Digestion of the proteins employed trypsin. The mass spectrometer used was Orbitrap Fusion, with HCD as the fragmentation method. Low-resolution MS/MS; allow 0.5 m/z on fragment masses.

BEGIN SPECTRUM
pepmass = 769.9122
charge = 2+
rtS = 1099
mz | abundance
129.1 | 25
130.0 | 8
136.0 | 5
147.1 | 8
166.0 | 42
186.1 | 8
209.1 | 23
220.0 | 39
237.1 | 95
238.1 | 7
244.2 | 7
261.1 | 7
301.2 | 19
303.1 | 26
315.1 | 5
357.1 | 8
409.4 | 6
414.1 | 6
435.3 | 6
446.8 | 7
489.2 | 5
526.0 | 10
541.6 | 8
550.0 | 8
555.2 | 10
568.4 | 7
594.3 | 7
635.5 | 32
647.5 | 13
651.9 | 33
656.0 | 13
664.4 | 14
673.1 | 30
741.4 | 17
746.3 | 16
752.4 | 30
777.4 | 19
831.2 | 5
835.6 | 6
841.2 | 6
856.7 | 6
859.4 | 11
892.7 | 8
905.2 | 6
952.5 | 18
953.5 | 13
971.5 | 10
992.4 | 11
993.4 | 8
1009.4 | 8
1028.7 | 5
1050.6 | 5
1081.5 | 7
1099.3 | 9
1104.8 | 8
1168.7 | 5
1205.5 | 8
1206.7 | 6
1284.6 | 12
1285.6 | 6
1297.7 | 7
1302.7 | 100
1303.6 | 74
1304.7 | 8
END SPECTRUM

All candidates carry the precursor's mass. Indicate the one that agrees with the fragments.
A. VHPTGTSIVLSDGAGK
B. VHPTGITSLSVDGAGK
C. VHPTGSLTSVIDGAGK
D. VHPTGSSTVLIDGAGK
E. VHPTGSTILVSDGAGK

A; VHPTGTSIVLSDGAGK. Count of matched b and y ions: 12 for A, 10 for B, 9 for C, 9 for D and 10 for E.

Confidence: 99%
Peaks accounted for:
  129.1 y1-H2O
  147.1 y1
  186.1 y2-H2O
  209.1 a2
  237.1 b2
  315.1 y4-NH3
  435.3 b4
  446.8 b9++
  594.3 y13-H2O++
  647.5 y7
  651.9 y14++
  746.3 y8
  859.4 y9
  892.7 b9
  1205.5 y13
  1206.7 y13 isotope
  1284.6 y14-H2O
  1302.7 y14
  1303.6 y14 isotope